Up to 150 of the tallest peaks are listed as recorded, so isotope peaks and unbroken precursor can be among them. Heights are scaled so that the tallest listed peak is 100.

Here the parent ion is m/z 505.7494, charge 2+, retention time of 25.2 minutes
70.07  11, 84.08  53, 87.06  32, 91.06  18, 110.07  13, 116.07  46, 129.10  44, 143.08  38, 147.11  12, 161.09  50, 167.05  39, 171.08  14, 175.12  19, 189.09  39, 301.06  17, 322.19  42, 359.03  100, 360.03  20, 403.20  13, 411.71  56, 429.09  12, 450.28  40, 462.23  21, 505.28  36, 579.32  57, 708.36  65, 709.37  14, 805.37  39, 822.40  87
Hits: {"STNEEKFR": "99%"}
Error: +1.4 ppm
Bonds covered: 7 of 7
Order taken from the database: none
Interpreted peaks: 175.12 -> y1, 322.19 -> y2, 450.28 -> y3, 579.32 -> y4, 708.36 -> y5, 822.40 -> y6, 411.71 -> y6++, 462.23 -> y7++, 189.09 -> b2, 805.37 -> y6-NH3, 403.20 -> y6-NH3++, 171.08 -> b2-H2O, 161.09 -> a2, 84.08 -> imm K-NH3, 87.06 -> imm N, 709.37 -> y5 iso1

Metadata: The biological source of the sample is Saccharomyces cerevisiae. Sample details: material: whole cell lysate, affinity pulldown eluate; medium: YPD; time: mid-exponential phase. Peptides were generated by digestion with trypsin. Spectra were acquired on Q Exactive.